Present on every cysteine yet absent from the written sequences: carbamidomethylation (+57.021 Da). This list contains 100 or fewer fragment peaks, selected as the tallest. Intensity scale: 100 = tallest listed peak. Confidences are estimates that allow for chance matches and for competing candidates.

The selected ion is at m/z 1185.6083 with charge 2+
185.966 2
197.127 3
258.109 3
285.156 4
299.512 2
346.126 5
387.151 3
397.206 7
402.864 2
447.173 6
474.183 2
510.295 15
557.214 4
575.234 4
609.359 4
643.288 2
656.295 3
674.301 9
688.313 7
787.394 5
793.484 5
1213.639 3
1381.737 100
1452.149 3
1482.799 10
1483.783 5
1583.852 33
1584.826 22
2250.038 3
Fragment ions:
y3: 397.206
y4: 510.295
y5: 609.359
y7: 793.484
y11: 1213.639
y13: 1381.737
y14: 1482.799
y15: 1583.852
b6: 688.313
b7: 787.394
b2-H2O: 197.127
int EQ: 258.109
int SEE: 346.126
int EEQ: 387.151
int TSEE: 447.173
int SEEQ: 474.183
Candidate sequences: {"ITSEEQVTTPAGTFDALVLSYK": "probable"}
Mods: none
Formula: C106H168N24O37
Precursor error: +0.8 ppm
Intensity explained: 77%
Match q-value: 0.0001
Source protein: DUF3108 domain-containing protein (NVIE_027780, A0A060HPJ0)
Residues: 170-191
Organism: Nitrososphaera viennensis
Observed mass: 2369.202 Da

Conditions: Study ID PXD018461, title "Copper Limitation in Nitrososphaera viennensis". Sample species: Nitrososphaera viennensis EN76. The sample: strain: EN76; material: cells; treatment: copper limitation (TETA chelator); time: 13 days; extract: TRIzol protein extract. The peptides result from digestion with trypsin. What were the spectra measured on? Q Exactive Plus. Processing: isotope clusters collapsed and converted to charge 1; other peaks left as measured.